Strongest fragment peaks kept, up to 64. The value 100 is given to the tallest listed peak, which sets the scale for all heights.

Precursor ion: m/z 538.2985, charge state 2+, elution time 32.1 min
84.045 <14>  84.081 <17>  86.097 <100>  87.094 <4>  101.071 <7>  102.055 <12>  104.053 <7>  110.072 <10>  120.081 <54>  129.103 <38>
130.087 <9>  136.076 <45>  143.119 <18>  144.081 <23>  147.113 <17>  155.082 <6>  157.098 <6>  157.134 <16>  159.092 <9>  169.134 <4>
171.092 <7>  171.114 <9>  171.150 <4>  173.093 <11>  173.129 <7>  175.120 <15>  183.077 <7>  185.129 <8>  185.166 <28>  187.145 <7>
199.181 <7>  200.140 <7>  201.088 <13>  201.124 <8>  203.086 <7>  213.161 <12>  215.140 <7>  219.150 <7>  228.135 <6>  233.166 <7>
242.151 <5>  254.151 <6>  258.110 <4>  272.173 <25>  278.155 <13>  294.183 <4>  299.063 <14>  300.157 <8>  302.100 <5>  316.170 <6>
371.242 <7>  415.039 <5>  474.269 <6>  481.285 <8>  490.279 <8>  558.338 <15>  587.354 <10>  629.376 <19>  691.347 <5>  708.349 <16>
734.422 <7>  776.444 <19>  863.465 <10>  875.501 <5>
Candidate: EAVFAAQLAR
Match probability: 0.99
Modified residues: none
Mass error: +0.2 ppm
Explained intensity: 35%
Backbone bonds with an ion: 5 of 9
Neutral mass: 1074.582 Da
Annotated peaks:
84.045	imm E-H2O
86.097	imm L/I
101.071	imm Q
102.055	a1
120.081	imm F
173.093	a2
175.120	y1
183.077	b2-H2O
201.088	b2
300.157	b3
558.338	y5
629.376	y6
776.444	y7

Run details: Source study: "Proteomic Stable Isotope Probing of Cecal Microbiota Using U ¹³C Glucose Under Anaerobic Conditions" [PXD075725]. Experimental condition: organism: mouse cecal microbiota; treatment: 100% U-13C glucose labelling; medium: deoxygenated M9 medium with 0.3 g/L sodium thioglycolate; setting: anaerobic incubation. The protease here was trypsin. Fragmentation by HCD; spectra measured on Orbitrap Fusion Lumos.